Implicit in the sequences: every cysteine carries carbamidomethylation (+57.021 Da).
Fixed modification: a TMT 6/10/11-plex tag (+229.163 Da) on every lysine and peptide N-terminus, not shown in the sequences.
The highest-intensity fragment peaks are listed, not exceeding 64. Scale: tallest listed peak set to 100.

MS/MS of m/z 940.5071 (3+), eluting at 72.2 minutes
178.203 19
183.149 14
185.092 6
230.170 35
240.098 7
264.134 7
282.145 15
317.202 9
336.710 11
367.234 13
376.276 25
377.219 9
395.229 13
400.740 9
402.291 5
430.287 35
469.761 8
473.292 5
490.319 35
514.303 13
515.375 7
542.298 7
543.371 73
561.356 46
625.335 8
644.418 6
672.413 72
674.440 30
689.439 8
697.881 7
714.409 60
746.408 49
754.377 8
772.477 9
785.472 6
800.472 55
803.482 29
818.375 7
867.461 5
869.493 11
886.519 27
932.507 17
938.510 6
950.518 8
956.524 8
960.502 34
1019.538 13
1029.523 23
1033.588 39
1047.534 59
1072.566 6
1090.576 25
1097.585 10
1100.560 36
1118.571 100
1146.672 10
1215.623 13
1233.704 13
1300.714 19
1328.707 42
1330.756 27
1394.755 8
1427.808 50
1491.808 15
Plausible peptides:
#1 SLIEQCSAPLPPSIFM[Oxidation]ELANK (confidence 0.99)
Mods: oxidation on M16 | Calculated monoisotopic mass: 2818.5015 Da | Backbone bonds with an ion: 18 of 20 | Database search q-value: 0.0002 | Protein: Farnesyl pyrophosphate synthase (Fdps, Q920E5) | Location: 327-347 | Observed mass: 2818.499 Da | Order not shown by the fragments: P12-I14
Ion assignments: 376.28 [y1], 490.32 [y2], 561.36 [y3], 674.44 [y4], 803.48 [y5], 950.52 [y6], 1097.59 [y7], 1394.76 [y10], 697.88 [y10++], 1491.81 [y11], 746.41 [y11++], 317.20 [b1], 430.29 [b2], 543.37 [b3], 672.41 [b4], 800.47 [b5], 960.50 [b6], 1047.53 [b7], 1118.57 [b8], 1215.62 [b9], 1328.71 [b10], 473.29 [y2-NH3], 785.47 [y5-H2O], 886.52 [y6-CH4SO], 932.51 [y6-H2O], 1033.59 [y7-CH4SO], 1146.67 [y8-CH4SO], 1233.70 [y9-CH4SO], 1330.76 [y10-CH4SO], 1427.81 [y11-CH4SO], 714.41 [y11-CH4SO++], 1029.52 [b7-H2O], 1100.56 [b8-H2O], 402.29 [a2], 515.38 [a3], 644.42 [a4], 772.48 [a5], 1019.54 [a7], 1090.58 [a8], 1300.71 [a10], 185.09 [internal PS], 264.13 [internal PPS-H2O], 282.15 [internal PPS], 395.23 [internal LPPS], 542.30 [internal PPSIF], 230.17 [tag ion]

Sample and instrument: The sample analysed here came from Mus musculus. Sample conditions: run type: fraction series; material: liver; genotype: Hlcs floxed; time: 24 h fasted; tmt mix: eGFP-injected control and iCre-injected Hlcs liver knockout; fraction: 11. Digestion protease: trypsin. Instrument = Orbitrap Fusion Lumos; fragmentation = HCD.